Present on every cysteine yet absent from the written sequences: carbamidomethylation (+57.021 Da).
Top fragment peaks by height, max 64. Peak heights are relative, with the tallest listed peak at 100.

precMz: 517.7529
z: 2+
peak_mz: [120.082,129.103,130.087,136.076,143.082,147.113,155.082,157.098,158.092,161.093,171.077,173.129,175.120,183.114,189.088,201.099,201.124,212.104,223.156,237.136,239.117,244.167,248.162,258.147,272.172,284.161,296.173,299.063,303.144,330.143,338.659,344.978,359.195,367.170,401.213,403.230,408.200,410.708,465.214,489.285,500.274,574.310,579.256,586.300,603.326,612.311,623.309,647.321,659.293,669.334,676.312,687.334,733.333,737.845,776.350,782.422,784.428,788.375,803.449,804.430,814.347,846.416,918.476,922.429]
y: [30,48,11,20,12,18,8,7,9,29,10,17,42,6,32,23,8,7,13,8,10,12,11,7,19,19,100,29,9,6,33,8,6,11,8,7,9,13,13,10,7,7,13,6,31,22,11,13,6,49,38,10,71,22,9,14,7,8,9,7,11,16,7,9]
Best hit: TSLGPNGM[Oxidation]NK
Confidence in the match: confident
PTMs: oxidation on M8
Calculated mass: 1033.4862 Da
Error: +4.8 ppm
Explained intensity: 43%
Cleavages seen: 6 of 9
Source protein: T-complex protein 1 subunit theta (CCT8, Q94K05)
Neutral mass: 1033.491 Da
Fragment ions:
147.113	y1
465.214	y4
579.256	y5
676.312	y6
338.659	y6++
733.333	y7
367.170	y7++
846.416	y8
189.088	b2
359.195	b4
129.103	y1-H2O
130.087	y1-NH3
401.213	y4-CH4SO
612.311	y6-CH4SO
330.143	y6-NH3++
669.334	y7-CH4SO
782.422	y8-CH4SO
171.077	b2-H2O
284.161	b3-H2O
161.093	a2
258.147	internal SLG

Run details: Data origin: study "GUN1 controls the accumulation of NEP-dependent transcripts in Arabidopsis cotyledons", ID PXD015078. Biological source: Arabidopsis thaliana. Conditions of this sample: strain: Col-0; genotype: wild type; material: seedlings (cotyledons); treatment: none (no lincomycin); time: 6 days after sowing; extract: soluble protein fraction. Proteolysis: trypsin. Data were collected on Q Exactive.